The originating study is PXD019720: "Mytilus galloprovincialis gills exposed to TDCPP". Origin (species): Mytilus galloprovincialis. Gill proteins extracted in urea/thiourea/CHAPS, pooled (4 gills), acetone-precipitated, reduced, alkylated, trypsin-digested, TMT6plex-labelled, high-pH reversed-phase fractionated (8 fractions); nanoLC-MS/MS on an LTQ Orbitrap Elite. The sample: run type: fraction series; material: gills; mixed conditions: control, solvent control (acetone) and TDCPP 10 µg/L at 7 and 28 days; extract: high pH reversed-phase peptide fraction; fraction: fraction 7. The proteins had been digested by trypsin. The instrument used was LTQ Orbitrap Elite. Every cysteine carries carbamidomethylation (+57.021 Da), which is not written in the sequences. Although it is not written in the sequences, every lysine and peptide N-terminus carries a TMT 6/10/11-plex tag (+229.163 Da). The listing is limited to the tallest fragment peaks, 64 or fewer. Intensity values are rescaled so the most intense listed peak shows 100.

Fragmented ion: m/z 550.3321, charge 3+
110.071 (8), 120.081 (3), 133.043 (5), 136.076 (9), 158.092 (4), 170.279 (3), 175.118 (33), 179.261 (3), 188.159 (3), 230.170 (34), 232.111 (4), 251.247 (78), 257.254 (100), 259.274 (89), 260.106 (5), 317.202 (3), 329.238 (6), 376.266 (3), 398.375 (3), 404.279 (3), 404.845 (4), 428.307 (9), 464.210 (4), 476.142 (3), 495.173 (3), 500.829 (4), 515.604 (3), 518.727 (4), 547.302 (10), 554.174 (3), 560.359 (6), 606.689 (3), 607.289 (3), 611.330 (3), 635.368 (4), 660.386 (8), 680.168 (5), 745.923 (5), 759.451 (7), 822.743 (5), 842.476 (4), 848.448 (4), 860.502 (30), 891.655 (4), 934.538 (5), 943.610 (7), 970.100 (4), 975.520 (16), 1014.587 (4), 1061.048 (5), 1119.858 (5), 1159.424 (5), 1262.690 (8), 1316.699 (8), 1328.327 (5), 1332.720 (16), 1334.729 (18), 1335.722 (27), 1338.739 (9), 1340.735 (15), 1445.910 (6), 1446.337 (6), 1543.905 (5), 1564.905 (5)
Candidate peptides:
  SKDTVLCVIR: 99%
Formula: C66[13C]8H131N17[15N]2O20S
Backbone bonds with an ion: 7 of 9
Organism: Mytilus galloprovincialis
Observed mass: 1647.974 Da
Residues the ladder does not order: C7-I9
Explained peaks:
imm. C(cam) 133.043
y1-NH3+ 158.092
y1+ 175.118
tag ion 230.170
b1+ 317.202
y4+ 547.302
y5+ 660.386
y6+ 759.451
y7+ 860.502
y8+ 975.520